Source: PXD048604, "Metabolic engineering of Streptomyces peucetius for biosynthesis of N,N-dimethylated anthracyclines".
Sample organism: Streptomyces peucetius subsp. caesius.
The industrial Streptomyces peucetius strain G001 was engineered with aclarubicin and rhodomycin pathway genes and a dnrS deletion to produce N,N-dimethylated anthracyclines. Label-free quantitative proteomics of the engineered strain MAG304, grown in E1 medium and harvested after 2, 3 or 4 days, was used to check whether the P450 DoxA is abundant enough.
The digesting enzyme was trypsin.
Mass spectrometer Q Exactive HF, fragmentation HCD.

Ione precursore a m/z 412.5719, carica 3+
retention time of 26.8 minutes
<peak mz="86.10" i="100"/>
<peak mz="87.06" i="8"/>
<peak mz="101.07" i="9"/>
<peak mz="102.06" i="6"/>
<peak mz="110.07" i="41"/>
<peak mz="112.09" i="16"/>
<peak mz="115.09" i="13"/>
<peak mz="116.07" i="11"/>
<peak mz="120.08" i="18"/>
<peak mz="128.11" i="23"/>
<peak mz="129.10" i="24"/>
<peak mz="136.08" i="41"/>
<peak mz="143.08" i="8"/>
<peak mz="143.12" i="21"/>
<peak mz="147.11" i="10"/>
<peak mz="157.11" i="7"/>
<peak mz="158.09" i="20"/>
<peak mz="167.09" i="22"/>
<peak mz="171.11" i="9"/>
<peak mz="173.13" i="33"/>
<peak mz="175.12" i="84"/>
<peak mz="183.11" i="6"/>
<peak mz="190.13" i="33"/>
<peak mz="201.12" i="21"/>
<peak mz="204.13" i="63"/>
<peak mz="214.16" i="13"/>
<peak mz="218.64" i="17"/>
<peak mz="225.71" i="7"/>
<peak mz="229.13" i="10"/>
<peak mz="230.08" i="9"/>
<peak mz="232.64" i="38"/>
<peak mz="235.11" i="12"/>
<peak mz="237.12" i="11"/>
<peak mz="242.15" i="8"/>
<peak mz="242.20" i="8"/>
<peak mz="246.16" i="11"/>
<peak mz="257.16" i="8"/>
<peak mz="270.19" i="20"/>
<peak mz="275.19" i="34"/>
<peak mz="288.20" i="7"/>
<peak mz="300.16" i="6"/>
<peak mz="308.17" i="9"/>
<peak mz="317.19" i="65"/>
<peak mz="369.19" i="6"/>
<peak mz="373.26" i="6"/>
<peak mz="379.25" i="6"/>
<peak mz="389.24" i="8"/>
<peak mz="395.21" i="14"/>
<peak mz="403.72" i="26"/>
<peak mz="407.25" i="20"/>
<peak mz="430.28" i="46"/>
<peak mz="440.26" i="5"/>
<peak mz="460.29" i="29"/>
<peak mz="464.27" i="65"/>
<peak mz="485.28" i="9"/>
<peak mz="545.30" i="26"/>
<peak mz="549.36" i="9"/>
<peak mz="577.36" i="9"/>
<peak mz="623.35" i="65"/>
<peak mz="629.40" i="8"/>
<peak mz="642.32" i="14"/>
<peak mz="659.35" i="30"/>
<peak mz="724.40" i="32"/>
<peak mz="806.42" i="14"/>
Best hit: RLHGLNDIAAR
Estimated probability: 0.99
Modifications: none | Molecular formula: C52H90N20O15 | Explained intensity: 62% | Cleavages seen: 9 of 10 | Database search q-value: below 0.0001 | Precursor neutral mass: 1234.694 Da
Assigned peaks: L/I immonium = 86.10, N immonium = 87.06, H immonium = 110.07, R-NH3 immonium = 112.09, internal-AA-CO = 115.09, internal-AA = 143.08, internal-GL-CO = 143.12, y1-H2O = 157.11, y1-NH3 = 158.09, internal-GL = 171.11, y1 = 175.12, b3++ = 204.13, y2-NH3 = 229.13, internal-ND = 230.08, b4++ = 232.64, a2 = 242.20, y2 = 246.16, b2 = 270.19, y3-NH3 = 300.16, internal-LHG = 308.17, y3 = 317.19, a3 = 379.25, b3-H2O = 389.24, b7-NH3++ = 395.21, b7++ = 403.72, b3 = 407.25, y4 = 430.28, b4 = 464.27, y5 = 545.30, a5 = 549.36, b5 = 577.36, y6-NH3 = 642.32, y6 = 659.35, b7 = 806.42